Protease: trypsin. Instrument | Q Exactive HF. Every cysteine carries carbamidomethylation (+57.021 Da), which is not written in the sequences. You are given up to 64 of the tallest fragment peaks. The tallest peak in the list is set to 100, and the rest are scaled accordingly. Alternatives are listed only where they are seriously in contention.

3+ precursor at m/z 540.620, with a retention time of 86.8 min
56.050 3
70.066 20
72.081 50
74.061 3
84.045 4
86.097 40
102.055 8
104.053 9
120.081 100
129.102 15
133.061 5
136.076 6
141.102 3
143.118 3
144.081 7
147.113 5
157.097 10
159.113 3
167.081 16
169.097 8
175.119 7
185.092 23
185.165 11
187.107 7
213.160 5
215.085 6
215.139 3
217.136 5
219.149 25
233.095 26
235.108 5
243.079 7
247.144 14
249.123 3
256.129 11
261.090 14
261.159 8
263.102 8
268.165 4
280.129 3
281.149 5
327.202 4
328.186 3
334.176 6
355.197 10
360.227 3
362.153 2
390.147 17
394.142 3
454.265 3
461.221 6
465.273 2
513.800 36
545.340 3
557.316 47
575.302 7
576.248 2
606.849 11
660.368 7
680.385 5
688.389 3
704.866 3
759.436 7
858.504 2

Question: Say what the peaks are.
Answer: 175.119: y1; 545.340: y4; 660.368: y5; 759.436: y6; 858.504: y7; 465.273: y8²⁺; 513.800: y9²⁺; 557.316: y10²⁺; 606.849: y11²⁺; 680.385: y12²⁺; 261.090: b2; 243.079: b2-H2O; 390.147: b3-H2O; 576.248: b5-H2O; 102.055: a1; 233.095: a2; 141.102: PA-CO internal; 157.097: SP-CO internal; 159.113: VS-CO internal; 167.081: SP-H2O internal; 169.097: PA internal; 185.092: SP internal; 187.107: VS internal; 219.149: FV-CO internal; 247.144: FV internal; 256.129: SPA internal; 268.165: PAV internal; 334.176: FVS internal; 355.197: VSPA internal; 70.066: immonium P; 72.081: immonium V; 84.045: immonium E-H2O; 86.097: immonium L/I; 104.053: immonium M; 120.081: immonium F

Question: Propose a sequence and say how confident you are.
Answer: EMFVSPAVVDELKR, probability 0.99